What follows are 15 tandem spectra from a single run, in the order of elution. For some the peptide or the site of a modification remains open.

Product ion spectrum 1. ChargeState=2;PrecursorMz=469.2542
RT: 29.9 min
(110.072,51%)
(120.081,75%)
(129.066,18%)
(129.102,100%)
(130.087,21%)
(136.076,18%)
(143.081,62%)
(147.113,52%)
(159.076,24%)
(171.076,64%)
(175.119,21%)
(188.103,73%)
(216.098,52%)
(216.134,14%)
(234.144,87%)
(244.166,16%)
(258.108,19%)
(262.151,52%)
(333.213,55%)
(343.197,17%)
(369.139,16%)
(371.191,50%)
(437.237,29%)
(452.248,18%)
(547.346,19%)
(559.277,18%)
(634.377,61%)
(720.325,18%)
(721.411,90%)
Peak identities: 147.113 = y1 | 234.144 = y2 | 333.213 = y3 | 547.346 = y5 | 634.377 = y6 | 721.411 = y7 | 216.098 = b2 | 129.102 = y1-H2O | 130.087 = y1-NH3 | 216.134 = y2-H2O | 188.103 = a2
Assignment: NTSSTIVSK with an M+1 precursor (firm, 99%)
Mods: none
Monoisotopic mass: 935.4924 Da
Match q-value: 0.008

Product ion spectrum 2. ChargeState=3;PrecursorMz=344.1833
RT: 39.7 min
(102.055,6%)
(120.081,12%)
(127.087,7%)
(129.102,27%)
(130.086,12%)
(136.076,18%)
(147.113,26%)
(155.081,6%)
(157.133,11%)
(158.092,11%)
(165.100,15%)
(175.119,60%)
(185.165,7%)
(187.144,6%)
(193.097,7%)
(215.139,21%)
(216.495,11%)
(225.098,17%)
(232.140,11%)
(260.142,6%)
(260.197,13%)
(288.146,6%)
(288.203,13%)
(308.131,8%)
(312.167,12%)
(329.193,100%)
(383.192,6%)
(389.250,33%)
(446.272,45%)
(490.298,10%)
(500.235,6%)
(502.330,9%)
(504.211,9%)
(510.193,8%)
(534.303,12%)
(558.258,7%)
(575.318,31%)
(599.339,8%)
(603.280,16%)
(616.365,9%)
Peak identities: 175.119 = y1 | 288.203 = y2 | 389.250 = y3 | 502.330 = y4 | 225.098 = b2 | 158.092 = y1-NH3 | 510.193 = b5-H2O | 102.055 = imm(E)
Assignment: SHSESITIR with an M+1 precursor (good, 95%)
Mods: none
Monoisotopic mass: 1028.5251 Da
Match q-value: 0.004

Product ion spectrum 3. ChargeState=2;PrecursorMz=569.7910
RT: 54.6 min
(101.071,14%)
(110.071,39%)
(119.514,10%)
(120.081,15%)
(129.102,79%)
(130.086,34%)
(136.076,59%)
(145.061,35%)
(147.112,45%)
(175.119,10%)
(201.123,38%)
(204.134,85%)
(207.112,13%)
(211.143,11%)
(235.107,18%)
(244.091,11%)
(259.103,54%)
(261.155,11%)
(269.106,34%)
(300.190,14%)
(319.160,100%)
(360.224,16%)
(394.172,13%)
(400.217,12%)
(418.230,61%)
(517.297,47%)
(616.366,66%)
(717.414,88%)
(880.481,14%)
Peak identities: 147.112 = y1 | 204.134 = y2 | 319.160 = y3 | 418.230 = y4 | 517.297 = y5 | 616.366 = y6 | 717.414 = y7 | 880.481 = y8 | 145.061 = b2 | 259.103 = b3 | 129.102 = y1-H2O | 130.086 = y1-NH3 | 400.217 = y4-H2O | 201.123 = internal TV | 300.190 = internal TVV | 136.076 = imm(Y)
Assignment: SGNYTVVVDGK (firm, 99%)
Mods: none
Monoisotopic mass: 1137.5666 Da
Error: +0.7 ppm
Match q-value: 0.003

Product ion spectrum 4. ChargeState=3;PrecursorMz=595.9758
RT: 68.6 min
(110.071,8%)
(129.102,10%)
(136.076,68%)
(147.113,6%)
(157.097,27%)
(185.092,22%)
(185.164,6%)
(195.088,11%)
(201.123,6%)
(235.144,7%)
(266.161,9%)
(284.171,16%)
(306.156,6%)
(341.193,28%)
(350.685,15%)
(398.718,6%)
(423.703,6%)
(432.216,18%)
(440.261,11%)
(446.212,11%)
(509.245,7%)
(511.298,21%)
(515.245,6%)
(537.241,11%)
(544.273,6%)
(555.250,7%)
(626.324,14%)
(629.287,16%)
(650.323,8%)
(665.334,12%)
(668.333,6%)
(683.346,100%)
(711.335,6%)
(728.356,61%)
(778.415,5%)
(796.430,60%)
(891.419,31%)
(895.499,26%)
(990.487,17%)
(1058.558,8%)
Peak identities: 147.113 = y1 | 284.171 = y2 | 341.193 = y3 | 440.261 = y4 | 511.298 = y5 | 626.324 = y6 | 683.346 = y7 | 796.430 = y8 | 398.718 = y8++ | 895.499 = y9 | 1058.558 = y10 | 185.092 = b2 | 515.245 = b5 | 629.287 = b6 | 728.356 = b7 | 891.419 = b8 | 446.212 = b8++ | 990.487 = b9 | 129.102 = y1-H2O | 266.161 = y2-H2O | 665.334 = y7-H2O | 778.415 = y8-H2O | 711.335 = b7-NH3 | 157.097 = a2 | 195.088 = internal GH | 110.071 = imm(H) | 136.076 = imm(Y)
Assignment: (+26.02)-SASDKNVYVIGDAVGHK (good, 85%); alternatively another sequence or form (speculative, 15%)
Mods: an acetaldehyde adduct on the N-terminus
Monoisotopic mass: 1784.9057 Da
Error: -0.1 ppm
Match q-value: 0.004

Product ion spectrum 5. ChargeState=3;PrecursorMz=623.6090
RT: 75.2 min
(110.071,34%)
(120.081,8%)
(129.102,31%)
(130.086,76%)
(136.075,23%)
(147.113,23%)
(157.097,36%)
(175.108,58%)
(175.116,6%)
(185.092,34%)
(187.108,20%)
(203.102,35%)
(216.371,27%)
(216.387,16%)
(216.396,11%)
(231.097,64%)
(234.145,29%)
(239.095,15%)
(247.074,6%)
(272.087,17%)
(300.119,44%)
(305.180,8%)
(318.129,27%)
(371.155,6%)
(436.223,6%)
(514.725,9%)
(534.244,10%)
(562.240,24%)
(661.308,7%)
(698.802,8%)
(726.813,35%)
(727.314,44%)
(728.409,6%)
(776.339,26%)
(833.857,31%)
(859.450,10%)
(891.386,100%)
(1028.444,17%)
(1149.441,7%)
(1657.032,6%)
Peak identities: 147.113 = y1 | 436.223 = y4 | 891.386 = y8 | 1028.444 = y9 | 514.725 = y9++ | 726.813 = y13++ | 776.339 = y14++ | 833.857 = y15++ | 129.102 = y1-H2O | 130.086 = y1-NH3 | 110.071 = imm(H) | 120.081 = imm(F) | 136.075 = imm(Y) | 727.314 = y13++ iso1
Assignment: AQDVGGYFHPNDEM(+15.99)AAK with an M+3 precursor (fair, 70%); alternatively AQ(+0.98)DVGGYFHPNDEM(+15.99)AAK with an M+2 precursor (speculative, 20%)

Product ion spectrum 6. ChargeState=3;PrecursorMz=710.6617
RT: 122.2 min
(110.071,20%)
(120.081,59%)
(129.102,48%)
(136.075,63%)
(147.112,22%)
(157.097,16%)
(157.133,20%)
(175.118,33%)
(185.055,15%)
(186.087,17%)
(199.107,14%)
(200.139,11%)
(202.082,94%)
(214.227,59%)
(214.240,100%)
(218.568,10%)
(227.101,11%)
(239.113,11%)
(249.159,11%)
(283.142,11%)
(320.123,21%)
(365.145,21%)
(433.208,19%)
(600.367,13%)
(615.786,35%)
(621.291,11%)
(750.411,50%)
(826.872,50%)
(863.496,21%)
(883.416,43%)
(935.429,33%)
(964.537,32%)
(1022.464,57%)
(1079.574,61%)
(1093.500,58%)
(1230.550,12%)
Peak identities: 175.118 = y1 | 621.291 = y4 | 935.429 = y6 | 1022.464 = y7 | 1093.500 = y8 | 1230.550 = y9 | 615.786 = y9++ | 826.872 = y13++ | 883.416 = y14++ | 202.082 = b2 | 365.145 = b3 | 185.055 = b2-NH3 | 239.113 = internal TH | 110.071 = imm(H) | 136.075 = imm(Y)
Assignment: SNYISYATHASWQW(+31.99)EVR (fair, 75%); alternatively SNYISYATHASW(+31.99)QWEVR (speculative, 10%); alternatively another sequence or form (speculative, 15%)

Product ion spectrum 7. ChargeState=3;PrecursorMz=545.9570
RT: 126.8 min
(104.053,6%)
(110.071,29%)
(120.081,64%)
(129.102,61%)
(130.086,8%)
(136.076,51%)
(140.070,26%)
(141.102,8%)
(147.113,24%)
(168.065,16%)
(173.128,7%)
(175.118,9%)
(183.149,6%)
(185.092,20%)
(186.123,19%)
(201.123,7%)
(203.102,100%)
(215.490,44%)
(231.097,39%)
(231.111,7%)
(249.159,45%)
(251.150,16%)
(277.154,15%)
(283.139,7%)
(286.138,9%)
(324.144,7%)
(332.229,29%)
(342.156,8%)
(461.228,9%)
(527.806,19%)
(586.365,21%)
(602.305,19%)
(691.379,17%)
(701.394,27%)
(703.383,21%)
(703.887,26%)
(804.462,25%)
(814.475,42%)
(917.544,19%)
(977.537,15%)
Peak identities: 147.113 = y1 | 332.229 = y3 | 691.379 = y6 | 804.462 = y7 | 917.544 = y8 | 527.806 = y9++ | 703.383 = y12++ | 231.097 = b2 | 129.102 = y1-H2O | 130.086 = y1-NH3 | 203.102 = a2 | 186.123 = internal GK | 251.150 = internal HL | 286.138 = internal LDG | 342.156 = internal GFH | 104.053 = imm(M) | 110.071 = imm(H) | 120.081 = imm(F) | 703.887 = y12++ iso1
Assignment: TQ(+0.98)FGFHLIMLDGKK (good, 90%)
Mods: deamidation on Q2
Monoisotopic mass: 1634.8490 Da
Error: +0.1 ppm

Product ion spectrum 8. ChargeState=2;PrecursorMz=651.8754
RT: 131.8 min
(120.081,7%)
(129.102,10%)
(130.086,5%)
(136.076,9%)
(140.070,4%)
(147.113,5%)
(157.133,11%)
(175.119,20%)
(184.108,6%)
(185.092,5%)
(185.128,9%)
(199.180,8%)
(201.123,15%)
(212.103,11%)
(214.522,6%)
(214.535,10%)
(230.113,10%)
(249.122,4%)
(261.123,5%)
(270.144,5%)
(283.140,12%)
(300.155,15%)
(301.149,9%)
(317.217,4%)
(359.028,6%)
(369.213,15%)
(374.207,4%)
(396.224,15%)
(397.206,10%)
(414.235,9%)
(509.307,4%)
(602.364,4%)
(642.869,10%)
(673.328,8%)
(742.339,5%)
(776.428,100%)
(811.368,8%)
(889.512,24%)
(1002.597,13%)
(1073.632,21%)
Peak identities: nothing assigned
Assignment: not identified

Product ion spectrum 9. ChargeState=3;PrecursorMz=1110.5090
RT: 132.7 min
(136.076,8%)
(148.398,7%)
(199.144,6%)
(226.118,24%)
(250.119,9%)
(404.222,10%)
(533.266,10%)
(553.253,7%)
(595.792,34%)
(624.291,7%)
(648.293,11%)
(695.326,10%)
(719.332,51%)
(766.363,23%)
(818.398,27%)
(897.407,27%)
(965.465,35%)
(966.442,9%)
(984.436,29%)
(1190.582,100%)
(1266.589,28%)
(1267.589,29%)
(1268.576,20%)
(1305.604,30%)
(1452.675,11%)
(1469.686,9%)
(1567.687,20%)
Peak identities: 404.222 = y4 | 533.266 = y5 | 648.293 = y6 | 719.332 = y7 | 818.398 = y8 | 965.465 = y9 | 1190.582 = y11 | 595.792 = y11++ | 1305.604 = y12 | 1452.675 = y13 | 1567.687 = y14 | 553.253 = b5 | 624.291 = b6 | 695.326 = b7 | 766.363 = b8 | 897.407 = b9 | 984.436 = b10 | 1469.686 = b15 | 226.118 = internal PQ | 136.076 = imm(Y)
Assignment: NVAMHAAAMSPSTLSYQDFDPQFVADETAGR with an M+2 precursor (good, 90%)
Mods: none
Monoisotopic mass: 3326.4972 Da

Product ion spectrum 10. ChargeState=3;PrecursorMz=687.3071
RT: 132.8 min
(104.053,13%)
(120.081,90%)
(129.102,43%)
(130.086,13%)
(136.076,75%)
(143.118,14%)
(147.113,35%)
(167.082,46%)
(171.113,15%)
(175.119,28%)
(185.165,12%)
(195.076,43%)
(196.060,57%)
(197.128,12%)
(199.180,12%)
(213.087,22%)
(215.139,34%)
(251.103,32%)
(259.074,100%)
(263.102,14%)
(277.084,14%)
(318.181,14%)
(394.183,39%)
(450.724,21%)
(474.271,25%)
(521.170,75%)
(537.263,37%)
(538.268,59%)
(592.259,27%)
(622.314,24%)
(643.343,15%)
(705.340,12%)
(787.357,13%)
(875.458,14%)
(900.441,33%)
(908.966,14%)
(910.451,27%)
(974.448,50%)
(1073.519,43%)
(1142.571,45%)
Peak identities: 147.113 = y1 | 538.268 = y4 | 974.448 = y8 | 1073.519 = y9 | 537.263 = y9++ | 622.314 = y11++ | 277.084 = b2 | 129.102 = y1-H2O | 130.086 = y1-NH3 | 474.271 = y4-CH4SO | 910.451 = y8-CH4SO | 213.087 = b2-CH4SO | 259.074 = b2-H2O | 521.170 = b4-H2O | 143.118 = internal GI-CO | 171.113 = internal GI | 263.102 = internal FD | 318.181 = internal FGI | 104.053 = imm(M) | 120.081 = imm(F)
Assignment: EM(+15.99)FDMFGIVANNHPFM(+15.99)K (speculative, 35%); alternatively another sequence or form (fair, 65%)

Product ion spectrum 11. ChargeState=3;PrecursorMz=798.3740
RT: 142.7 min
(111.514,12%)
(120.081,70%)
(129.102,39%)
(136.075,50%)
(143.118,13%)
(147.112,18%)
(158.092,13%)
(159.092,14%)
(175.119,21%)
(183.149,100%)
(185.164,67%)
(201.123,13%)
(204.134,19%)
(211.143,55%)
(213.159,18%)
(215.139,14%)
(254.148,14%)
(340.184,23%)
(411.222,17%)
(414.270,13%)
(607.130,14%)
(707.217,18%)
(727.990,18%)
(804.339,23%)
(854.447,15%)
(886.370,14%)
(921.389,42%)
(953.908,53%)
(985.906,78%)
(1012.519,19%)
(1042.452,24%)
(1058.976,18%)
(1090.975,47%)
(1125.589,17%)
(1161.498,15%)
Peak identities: 147.112 = y1 | 204.134 = y2 | 804.339 = y15++ | 921.389 = y17++ | 985.906 = y18++ | 1042.452 = y19++ | 1090.975 = y20++ | 213.159 = b2 | 129.102 = y1-H2O | 953.908 = y18-CH4SO++ | 1058.976 = y20-CH4SO++ | 185.164 = a2 | 340.184 = internal PIE | 411.222 = internal PIEA | 136.075 = imm(Y)
Assignment: VLPIEAYGIEM(+15.99)MSMGSLAEEGK and a sodium ion in place of a proton (+21.982 Da), position not fixed by the fragments (speculative, 30%); alternatively VLPIEAYGIEMM(+15.99)SMGSLAEEGK with a sodium ion in place of a proton (+21.982 Da) (unlocalised) (speculative, 5%); alternatively VLPIEAYGIEMMSM(+15.99)GSLAEEGK + a sodium ion in place of a proton (+21.982 Da) (site open) (speculative, 5%); alternatively another sequence or form (tentative, 60%)

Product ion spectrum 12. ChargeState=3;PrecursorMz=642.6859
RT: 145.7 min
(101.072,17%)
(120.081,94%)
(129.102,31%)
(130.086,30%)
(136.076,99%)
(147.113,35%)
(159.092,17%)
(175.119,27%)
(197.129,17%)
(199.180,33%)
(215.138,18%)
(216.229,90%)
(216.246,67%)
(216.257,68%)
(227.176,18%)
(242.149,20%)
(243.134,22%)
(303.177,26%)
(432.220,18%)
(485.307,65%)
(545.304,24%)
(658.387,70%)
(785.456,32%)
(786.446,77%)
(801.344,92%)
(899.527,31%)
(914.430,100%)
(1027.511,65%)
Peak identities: 175.119 = y1 | 303.177 = y2 | 432.220 = y3 | 545.304 = y4 | 658.387 = y5 | 786.446 = y6 | 899.527 = y7 | 801.344 = b8 | 914.430 = b9 | 1027.511 = b10 | 199.180 = internal IL-CO | 215.138 = internal LE-CO | 227.176 = internal IL | 242.149 = internal IQ | 243.134 = internal LE | 101.072 = imm(Q)
Assignment: RQDGN(+0.98)TGAILIQLLEQR (fair, 65%); alternatively RQ(+0.98)DGNTGAILIQLLEQR (speculative, 30%)

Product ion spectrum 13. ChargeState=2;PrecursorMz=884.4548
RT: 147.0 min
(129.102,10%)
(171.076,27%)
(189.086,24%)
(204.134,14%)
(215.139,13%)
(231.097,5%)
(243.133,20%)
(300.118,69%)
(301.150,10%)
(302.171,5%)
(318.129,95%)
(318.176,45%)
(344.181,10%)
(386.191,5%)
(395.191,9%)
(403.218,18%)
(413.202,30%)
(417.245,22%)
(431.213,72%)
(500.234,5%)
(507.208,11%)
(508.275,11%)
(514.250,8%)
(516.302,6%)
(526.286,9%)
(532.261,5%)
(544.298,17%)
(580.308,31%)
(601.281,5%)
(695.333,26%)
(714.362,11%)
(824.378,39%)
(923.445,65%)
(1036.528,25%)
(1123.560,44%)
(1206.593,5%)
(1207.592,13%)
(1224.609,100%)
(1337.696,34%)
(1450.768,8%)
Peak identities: nothing assigned
Assignment: no confident match

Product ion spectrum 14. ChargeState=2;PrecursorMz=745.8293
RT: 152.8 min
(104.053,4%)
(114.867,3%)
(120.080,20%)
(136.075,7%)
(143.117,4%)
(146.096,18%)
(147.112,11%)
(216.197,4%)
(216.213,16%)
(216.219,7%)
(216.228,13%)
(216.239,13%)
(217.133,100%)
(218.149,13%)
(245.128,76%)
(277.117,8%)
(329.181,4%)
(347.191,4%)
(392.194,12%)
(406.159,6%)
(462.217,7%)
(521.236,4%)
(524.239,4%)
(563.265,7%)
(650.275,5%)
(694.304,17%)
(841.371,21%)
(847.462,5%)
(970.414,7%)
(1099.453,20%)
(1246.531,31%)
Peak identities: 147.112 = y1 | 218.149 = y2 | 347.191 = y3 | 462.217 = y4 | 563.265 = y5 | 694.304 = y6 | 841.371 = y7 | 970.414 = y8 | 1099.453 = y9 | 1246.531 = y10 | 245.128 = b2 | 392.194 = b3 | 521.236 = b4 | 650.275 = b5 | 329.181 = y3-H2O | 146.096 = a1 | 217.133 = a2 | 277.117 = internal FE | 406.159 = internal FEE | 104.053 = imm(M) | 120.080 = imm(F)
Assignment: (+26.02)-FAFEEFMTDEAK (good, 90%)
Mods: an acetaldehyde adduct on the N-terminus
Monoisotopic mass: 1489.6435 Da
Error: +0.3 ppm
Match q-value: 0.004

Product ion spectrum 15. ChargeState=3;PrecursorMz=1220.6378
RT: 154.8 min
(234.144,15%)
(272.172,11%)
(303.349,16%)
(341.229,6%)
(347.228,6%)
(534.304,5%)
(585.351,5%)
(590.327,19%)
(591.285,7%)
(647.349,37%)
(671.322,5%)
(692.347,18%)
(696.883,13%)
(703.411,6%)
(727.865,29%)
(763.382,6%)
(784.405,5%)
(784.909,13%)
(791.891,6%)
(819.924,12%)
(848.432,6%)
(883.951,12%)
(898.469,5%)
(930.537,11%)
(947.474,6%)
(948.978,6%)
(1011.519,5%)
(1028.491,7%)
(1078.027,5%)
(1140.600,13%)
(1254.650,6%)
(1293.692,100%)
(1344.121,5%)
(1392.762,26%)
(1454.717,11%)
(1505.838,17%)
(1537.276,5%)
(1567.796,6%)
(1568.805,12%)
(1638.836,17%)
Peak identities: nothing assigned
Assignment: no confident match

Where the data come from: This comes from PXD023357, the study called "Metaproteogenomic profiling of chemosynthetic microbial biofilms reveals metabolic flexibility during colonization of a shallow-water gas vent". Sample details: organism: microbial mat metagenome (Epsilon- and Gammaproteobacteria); material: filamentous microbial biofilm; setting: shallow-water marine gas vent, about 3 m depth; extract: total protein, Laemmli buffer and urea, in-gel trypsin digest; method: label-free nanoLC-MS/MS, C18, Q Exactive HF, data-dependent acquisition. The sample was digested using trypsin.